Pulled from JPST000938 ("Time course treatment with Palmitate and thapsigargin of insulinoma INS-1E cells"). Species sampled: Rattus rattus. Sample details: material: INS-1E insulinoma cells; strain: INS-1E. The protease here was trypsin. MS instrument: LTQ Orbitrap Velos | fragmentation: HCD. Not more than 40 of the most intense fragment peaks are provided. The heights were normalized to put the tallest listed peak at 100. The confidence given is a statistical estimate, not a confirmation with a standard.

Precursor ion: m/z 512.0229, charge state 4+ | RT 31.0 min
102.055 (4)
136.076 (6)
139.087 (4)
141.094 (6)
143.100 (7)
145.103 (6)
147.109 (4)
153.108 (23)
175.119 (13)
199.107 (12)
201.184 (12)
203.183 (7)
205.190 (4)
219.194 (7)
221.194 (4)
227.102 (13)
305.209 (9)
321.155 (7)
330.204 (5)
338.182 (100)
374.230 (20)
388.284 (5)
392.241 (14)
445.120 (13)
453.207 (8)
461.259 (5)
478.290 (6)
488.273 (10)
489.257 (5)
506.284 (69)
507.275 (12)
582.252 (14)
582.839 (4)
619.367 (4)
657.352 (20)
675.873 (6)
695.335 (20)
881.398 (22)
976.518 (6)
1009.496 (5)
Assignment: [iTRAQ8plex]-SNPEK[iTRAQ8plex]GEIEDYR, 99%
Modifications: an iTRAQ 8-plex tag on the N-terminus and an iTRAQ 8-plex tag on K5; Molecular formula: C74[13C]14H141N23[15N]2O30; Precursor error: -3.0 ppm; Matched intensity: 68%; Bonds covered: 9 of 11; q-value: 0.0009; Precursor neutral mass: 2044.062 Da; Residues the ladder does not order: P3-E4, G6-E7
Peak assignments:
102.055: imm E
136.076: imm Y
175.119: y1+
227.102: y3++
305.209: whole tag
321.155: y2-NH3+
338.182: y2+
392.241: b1+
453.207: y3+
478.290: a2+
488.273: b2-H2O+
489.257: b2-NH3+
506.284: b2+
582.252: y4+
582.839: b5++
619.367: EK[iTRAQ8plex]G internal
657.352: y8++
675.873: b7++
695.335: y5+
881.398: y7+